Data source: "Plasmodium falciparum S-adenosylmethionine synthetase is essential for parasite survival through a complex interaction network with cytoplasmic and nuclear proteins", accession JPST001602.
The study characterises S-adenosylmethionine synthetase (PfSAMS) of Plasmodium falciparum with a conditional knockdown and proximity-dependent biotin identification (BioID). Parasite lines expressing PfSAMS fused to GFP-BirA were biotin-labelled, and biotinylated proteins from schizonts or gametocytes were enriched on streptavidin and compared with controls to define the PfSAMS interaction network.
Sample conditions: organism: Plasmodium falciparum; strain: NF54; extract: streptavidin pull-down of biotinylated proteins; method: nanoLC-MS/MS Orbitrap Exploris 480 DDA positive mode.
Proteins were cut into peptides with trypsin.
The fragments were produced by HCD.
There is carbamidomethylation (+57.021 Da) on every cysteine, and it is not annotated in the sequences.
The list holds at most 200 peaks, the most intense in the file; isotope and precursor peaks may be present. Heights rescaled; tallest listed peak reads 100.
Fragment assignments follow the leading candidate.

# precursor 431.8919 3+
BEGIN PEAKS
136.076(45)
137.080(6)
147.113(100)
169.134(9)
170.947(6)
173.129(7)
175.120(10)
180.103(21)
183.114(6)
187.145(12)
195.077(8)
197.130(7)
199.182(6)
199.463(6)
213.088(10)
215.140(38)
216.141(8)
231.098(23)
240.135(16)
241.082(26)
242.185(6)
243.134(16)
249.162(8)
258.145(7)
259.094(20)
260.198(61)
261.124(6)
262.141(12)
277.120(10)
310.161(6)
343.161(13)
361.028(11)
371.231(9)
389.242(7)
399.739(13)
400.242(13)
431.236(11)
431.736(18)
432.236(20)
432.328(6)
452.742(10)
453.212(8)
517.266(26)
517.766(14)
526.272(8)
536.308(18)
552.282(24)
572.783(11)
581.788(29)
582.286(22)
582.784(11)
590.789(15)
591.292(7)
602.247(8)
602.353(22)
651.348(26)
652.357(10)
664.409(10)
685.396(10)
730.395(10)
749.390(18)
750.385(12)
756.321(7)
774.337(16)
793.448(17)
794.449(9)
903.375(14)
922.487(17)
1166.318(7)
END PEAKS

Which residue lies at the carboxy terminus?
It is lysine (K).

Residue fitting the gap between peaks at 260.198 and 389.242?
Peak-to-peak difference 129.044; matches glutamate (E), residue mass 129.043.

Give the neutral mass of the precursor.
Applying (m/z − 1.00728) × 3 yields 1292.654 Da.

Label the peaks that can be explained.
147.113 -> y1, 260.198 -> y2, 389.242 -> y3, 536.308 -> y4, 664.409 -> y5, 793.448 -> y6, 922.487 -> y7, 526.272 -> y8 2+, 590.789 -> y9 2+, 243.134 -> b2, 453.212 -> b7 2+, 242.185 -> y2-H2O, 371.231 -> y3-H2O, 452.742 -> y7-H2O 2+, 517.266 -> y8-H2O 2+, 581.788 -> y9-H2O 2+, 215.140 -> a2, 231.098 -> internal EE-CO, 240.135 -> internal EK-H2O, 241.082 -> internal EE-H2O, 258.145 -> internal EK, 259.094 -> internal EE, 277.120 -> internal FE, 216.141 -> a2 iso1, 517.766 -> y8-H2O 2+ iso1, 582.286 -> y9-H2O 2+ iso1, 582.784 -> y9-H2O 2+ iso2, 591.292 -> y9 2+ iso1, 794.449 -> y6 iso1

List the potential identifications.
LEEEEKFEIK, almost certain, 99%

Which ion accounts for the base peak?
The signal at m/z 147.113 is annotated y1: the last residue (K), charge 1+.

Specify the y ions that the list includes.
y1, y2, y3, y4, y5, y6, y7, y8 and y9.